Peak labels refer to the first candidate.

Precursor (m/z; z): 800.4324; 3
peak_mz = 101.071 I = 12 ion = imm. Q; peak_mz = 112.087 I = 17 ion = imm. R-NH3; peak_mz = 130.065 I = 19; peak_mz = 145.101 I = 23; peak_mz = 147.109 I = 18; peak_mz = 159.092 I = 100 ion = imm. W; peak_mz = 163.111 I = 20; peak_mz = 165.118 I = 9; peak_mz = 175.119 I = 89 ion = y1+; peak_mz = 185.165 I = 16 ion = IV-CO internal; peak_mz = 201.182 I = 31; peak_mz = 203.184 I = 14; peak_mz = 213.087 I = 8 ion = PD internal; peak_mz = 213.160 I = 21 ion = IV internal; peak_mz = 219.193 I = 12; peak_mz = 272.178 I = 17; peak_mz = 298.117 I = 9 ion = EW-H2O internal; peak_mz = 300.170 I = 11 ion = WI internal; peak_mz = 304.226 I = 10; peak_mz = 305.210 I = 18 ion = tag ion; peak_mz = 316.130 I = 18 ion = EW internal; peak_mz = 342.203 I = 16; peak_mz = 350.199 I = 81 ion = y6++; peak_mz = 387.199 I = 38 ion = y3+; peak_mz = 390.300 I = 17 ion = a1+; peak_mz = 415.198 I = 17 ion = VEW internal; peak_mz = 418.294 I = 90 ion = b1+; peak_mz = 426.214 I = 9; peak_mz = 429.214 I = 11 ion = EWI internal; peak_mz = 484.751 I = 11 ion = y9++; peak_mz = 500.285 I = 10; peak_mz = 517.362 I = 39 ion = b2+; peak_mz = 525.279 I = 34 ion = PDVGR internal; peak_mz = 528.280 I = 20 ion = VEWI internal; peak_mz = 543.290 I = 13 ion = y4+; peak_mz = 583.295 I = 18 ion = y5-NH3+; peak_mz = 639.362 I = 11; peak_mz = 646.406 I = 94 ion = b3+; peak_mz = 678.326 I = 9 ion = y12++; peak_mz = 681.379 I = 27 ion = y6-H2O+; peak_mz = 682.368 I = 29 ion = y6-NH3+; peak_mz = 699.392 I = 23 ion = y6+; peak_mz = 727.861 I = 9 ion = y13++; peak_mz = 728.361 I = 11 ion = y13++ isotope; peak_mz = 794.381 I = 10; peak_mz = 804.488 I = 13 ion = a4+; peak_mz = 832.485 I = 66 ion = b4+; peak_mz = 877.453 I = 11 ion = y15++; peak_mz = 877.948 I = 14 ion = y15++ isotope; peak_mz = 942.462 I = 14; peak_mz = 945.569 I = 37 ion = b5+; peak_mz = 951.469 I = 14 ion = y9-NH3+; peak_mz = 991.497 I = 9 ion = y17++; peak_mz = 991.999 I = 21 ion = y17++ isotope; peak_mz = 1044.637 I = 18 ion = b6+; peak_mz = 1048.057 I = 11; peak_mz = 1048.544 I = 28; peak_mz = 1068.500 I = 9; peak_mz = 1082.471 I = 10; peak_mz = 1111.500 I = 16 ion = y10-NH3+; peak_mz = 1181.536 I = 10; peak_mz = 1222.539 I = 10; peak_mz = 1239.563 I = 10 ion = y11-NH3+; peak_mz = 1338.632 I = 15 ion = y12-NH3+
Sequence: [iTRAQ8plex]-LVEWIVVQC[Carbamidomethyl]GPDVGRPDR
Confidence in the match: very strong, 99%
Calculated mass: 2398.2734 Da
Matched intensity: 78%
Cleavages seen: 11 of 17
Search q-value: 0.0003

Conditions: organism=Capra hircus. The sample: strain: Anhui white goat; material: ovary; itraq mix: prepubertal and pubertal ovaries. Proteolysis: trypsin. MS instrument: Q Exactive HF.